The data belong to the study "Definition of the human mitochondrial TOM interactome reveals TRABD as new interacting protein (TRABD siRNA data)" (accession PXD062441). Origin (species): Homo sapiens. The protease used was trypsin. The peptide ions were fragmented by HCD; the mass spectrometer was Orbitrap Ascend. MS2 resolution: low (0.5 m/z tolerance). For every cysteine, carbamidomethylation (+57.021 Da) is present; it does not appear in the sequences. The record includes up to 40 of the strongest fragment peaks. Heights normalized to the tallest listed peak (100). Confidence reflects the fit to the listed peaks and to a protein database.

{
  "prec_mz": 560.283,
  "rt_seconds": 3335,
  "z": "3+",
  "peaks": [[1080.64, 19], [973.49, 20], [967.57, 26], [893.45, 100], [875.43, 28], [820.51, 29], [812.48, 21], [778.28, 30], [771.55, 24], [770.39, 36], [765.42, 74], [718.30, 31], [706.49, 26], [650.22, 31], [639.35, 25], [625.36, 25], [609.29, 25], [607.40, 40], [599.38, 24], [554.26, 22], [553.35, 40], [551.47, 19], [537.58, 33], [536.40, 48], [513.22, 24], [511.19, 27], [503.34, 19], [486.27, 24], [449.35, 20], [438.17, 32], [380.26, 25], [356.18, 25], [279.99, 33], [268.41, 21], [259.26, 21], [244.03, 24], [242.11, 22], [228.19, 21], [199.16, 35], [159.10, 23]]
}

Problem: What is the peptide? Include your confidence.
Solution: DQMSHLFNVAHTLR(+10.01)
Estimated confidence: near certain

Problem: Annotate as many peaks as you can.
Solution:
536.40	y4
607.40	y5
718.30	y12(2+)
820.51	y7
967.57	y8
706.49	y6
609.29	y10(2+)
244.03	b2
599.38	b5
973.49	b8
1080.64	y9

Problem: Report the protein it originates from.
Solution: Multifunctional protein CAD (CAD, P27708), residues 1935 to 1948.

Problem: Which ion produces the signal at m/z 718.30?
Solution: The signal at m/z 718.30 corresponds to y12(2+), namely the last 12 residues (MSHLFNVAHTLR), charge 2+.